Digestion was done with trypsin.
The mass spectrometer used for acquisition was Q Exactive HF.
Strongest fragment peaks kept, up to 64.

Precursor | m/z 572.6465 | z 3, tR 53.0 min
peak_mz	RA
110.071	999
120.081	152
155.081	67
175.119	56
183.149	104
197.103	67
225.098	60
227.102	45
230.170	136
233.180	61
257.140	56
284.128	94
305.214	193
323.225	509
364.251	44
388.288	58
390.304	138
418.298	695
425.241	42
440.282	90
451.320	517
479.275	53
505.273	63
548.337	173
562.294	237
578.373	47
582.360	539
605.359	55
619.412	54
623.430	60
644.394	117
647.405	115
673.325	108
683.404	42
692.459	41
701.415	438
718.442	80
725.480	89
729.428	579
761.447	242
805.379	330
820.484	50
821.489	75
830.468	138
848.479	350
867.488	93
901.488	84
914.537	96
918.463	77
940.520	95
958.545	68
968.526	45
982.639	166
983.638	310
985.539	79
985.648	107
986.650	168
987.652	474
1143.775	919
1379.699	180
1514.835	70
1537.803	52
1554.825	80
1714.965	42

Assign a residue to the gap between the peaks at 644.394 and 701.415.
Spacing 57.021 -> glycine (G), residue mass 57.021.

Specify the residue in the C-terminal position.
Arginine, R.

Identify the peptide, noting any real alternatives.
[TMTpro]-IPEGPIDQGTATGR
Match confidence: near certain

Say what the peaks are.
175.12 [y1] | 305.21 [whole tag] | 390.30 [a1] | 418.30 [b1] | 505.27 [y5] | 562.29 [y6] | 644.39 [b3] | 673.33 [y7-NH3] | 683.40 [b4-H2O] | 701.42 [b4] | 805.38 [y8] | 918.46 [y9]

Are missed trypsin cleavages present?
No missed cleavages.